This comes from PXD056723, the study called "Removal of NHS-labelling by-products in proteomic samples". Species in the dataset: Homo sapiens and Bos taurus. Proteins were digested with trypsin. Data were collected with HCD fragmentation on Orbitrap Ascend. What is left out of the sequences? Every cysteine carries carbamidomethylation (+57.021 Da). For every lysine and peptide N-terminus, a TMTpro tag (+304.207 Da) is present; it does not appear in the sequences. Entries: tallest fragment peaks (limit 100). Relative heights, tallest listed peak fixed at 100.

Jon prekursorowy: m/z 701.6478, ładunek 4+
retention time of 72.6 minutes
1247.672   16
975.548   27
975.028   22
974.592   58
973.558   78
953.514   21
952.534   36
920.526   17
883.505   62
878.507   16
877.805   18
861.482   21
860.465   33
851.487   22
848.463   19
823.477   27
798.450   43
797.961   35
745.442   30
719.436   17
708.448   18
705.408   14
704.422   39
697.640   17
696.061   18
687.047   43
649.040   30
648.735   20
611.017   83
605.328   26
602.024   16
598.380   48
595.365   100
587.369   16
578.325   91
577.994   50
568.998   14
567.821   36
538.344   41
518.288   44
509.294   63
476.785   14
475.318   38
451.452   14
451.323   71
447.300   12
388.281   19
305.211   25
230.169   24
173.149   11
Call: GLPFEAENKHVIDFFK (0.99)
Elemental formula: C114[13C]21H206N24[15N]6O33; Error: -9.6 ppm; Matched intensity: 40%; Bonds covered: 11 of 15
Fragment ions:
cleaved tag: 305.21
y1: 451.32
b2: 475.32
b10+++: 577.99
b10+++ isotope: 578.33
y2: 598.38
b11+++: 611.02
b13+++: 687.05
b4: 719.44
y3: 745.44
b9++: 797.96
b5: 848.46
y4: 860.47
y9++: 878.51
y5: 973.56